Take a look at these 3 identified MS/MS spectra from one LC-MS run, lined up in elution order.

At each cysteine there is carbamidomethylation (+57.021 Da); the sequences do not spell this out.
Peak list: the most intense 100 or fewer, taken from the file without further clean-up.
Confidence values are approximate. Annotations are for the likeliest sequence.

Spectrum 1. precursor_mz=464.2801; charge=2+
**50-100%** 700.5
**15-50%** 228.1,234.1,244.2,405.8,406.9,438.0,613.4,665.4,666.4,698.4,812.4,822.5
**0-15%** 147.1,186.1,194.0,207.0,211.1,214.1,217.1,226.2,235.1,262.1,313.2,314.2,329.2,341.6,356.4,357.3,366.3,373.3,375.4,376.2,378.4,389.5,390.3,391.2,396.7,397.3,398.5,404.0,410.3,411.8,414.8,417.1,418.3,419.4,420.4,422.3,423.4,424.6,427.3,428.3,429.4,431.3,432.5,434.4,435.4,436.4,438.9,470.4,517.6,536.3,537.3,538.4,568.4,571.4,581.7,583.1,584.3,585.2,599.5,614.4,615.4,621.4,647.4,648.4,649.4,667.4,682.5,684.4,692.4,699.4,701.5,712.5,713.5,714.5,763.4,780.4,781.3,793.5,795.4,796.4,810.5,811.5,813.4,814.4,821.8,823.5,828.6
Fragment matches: y1 (147.1); b2-NH3 (211.1); y2-H2O (226.2); b2 (228.1); y2 (244.2); b3 (329.2); y3 (357.3); y7^2 (414.8); y4 (470.4); b5 (571.4); y5 (599.5); b6 (684.4); y6 (700.5); y6 M+1 (701.5); b7-H2O (763.4); y7 (828.6)
Sequences that fit:
  VQTEIIPK 99%
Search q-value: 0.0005

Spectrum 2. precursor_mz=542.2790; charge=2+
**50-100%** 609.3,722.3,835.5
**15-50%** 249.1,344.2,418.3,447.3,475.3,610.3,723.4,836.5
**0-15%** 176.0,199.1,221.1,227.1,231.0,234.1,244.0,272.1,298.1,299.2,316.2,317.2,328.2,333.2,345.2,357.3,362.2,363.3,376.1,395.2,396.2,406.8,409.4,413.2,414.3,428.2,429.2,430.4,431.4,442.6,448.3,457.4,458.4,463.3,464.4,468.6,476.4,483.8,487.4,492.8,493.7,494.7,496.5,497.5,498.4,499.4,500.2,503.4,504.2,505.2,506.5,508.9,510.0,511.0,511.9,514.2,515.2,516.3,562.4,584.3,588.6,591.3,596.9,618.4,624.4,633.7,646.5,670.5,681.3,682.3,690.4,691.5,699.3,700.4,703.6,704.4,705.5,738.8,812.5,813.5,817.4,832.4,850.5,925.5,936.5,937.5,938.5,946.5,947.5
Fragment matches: a2 (221.1); b2-H2O (231.0); y2 (234.1); b2 (249.1); b3-H2O (344.2); y3 or b3 (362.2); y7-H2O^2 (409.4); y7^2 (418.3); a4 (447.3); b4-H2O (457.4); b4-H2O M+1 (458.4); b4 (475.3); b4 M+1 (476.4); y4-NH3 (505.2); y5-H2O (591.3); y5 (609.3); y5 M+1 (610.3); y6 (722.3); y6 M+1 (723.4); y7-H2O (817.4); b7-H2O (832.4); y7 (835.5); y7 M+1 (836.5); y8 (936.5); b8 (937.5); b8 M+1 (938.5)
Sequences that fit:
  FTILSCQSK 99%
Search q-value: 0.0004

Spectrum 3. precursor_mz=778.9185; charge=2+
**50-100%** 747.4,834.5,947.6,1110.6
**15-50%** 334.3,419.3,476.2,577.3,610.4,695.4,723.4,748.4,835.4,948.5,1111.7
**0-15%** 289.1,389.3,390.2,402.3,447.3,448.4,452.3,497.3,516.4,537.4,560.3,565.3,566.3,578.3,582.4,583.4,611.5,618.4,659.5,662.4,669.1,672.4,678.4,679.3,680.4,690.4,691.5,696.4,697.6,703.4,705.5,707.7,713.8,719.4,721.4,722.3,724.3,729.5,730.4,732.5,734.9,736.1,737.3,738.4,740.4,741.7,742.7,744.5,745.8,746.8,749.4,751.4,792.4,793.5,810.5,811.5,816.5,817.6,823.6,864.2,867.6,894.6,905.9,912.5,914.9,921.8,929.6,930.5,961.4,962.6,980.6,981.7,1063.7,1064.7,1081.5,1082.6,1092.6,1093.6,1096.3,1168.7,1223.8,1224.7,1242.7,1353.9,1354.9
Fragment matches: b3 (334.3); y4 (389.3); a4 (419.3); b4 (447.3); b4 M+1 (448.4); y5 (476.2); y6-NH3 (560.3); y6 (577.3); y6 M+1 (578.3); a5 (582.4); b5 (610.4); b5 M+1 (611.5); y7-H2O (672.4); y7 (690.4); y7 M+1 (691.5); a6 (695.4); b6-H2O (705.5); b6 (723.4); b6 M+1 (724.3); y8 (747.4); y8 M+1 (748.4); b7-H2O (792.4); b7-H2O M+1 (793.5); b7 (810.5); b7 M+1 (811.5); y9-H2O (816.5); y9 (834.5); y9 M+1 (835.4); b8 (867.6); y10-H2O (929.6); y10-NH3 (930.5); y10 (947.6); y10 M+1 (948.5); b9-H2O (962.6); b9 (980.6); b10-H2O (1063.7); b10 (1081.5); b10 M+1 (1082.6); y11-H2O (1092.6); y11 (1110.6); y11 M+1 (1111.7); b11 (1168.7); y12 (1223.8); y12 M+1 (1224.7); b13 (1353.9); b13 M+1 (1354.9)
Sequences that fit:
  YGLIYLSGLTSGQGK 99%
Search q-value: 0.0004

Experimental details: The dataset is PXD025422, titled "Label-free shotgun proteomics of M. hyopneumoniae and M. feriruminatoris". The study covers Mesomycoplasma hyopneumoniae 232 and Mycoplasma feriruminatoris. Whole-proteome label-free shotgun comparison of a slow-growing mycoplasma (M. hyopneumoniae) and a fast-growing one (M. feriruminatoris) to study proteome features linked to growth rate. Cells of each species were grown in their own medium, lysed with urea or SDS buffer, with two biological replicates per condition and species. The sample: strain: 232; material: cells; medium: Hayflick medium without glucose with 0.5% sodium pyruvate; time: 48 h growth. Proteins were subjected to digestion with trypsin. The mass spectrometer used was LTQ Orbitrap Velos, with CID as the fragmentation method. Expect fragment mass errors of up to 0.5 m/z.